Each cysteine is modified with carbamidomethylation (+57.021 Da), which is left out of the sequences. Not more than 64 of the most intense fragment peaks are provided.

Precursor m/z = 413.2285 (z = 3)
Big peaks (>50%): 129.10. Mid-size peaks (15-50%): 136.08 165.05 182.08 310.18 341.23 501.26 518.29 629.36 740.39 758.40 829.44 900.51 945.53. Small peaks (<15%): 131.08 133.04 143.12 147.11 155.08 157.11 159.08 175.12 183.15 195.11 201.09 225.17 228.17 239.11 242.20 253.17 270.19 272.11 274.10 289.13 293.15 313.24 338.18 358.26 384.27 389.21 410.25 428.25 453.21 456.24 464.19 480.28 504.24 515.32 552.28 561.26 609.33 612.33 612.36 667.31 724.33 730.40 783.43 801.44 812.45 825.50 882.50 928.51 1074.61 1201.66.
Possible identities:
#1 RLACKEAVKY (0.99)
Mods: only the fixed ones; Calculated monoisotopic mass: 1236.6649 Da; Precursor error: -1.0 ppm; Matched intensity: 46%; Bond coverage: 8 of 9; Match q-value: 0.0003; Measured neutral mass: 1236.664 Da; Order not fixed by the main ion series: R1-L2
Assigned peaks: imm. Y = 136.08; b4 = 501.26; a8 = 900.51; b3 = 341.23; b6 = 758.40; y1 = 182.08; b6-H2O = 740.39; y2 = 310.18; b7 = 829.44; b5 = 629.36; a3 = 313.24; b2 = 270.19; a6 = 730.40; y2-NH3 = 293.15; a7 = 801.44; imm. C(cam) = 133.04; b8-NH3²⁺ = 456.24; a2 = 242.20; b8 = 928.51; b5-NH3 = 612.33; b2-NH3 = 253.17; int KEAV = 428.25; y4 = 480.28; y5 = 609.33

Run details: Sampled organism(s): Caenorhabditis elegans. Sample details: strain: syp-4::ha(ie29); gfp::cosa-1(meIs8); genotype: HA-tagged SYP-4, GFP-tagged COSA-1; material: meiotic nuclei from germline; time: young adult (48 hours after L1); medium: peptone-enriched nematode growth medium with E. coli OP50; treatment: bait: anti-HA antibody (SYP-4::HA); extract: anti-HA immunoprecipitation, in-gel digestion. Enzymatic digestion was performed using chymotrypsin.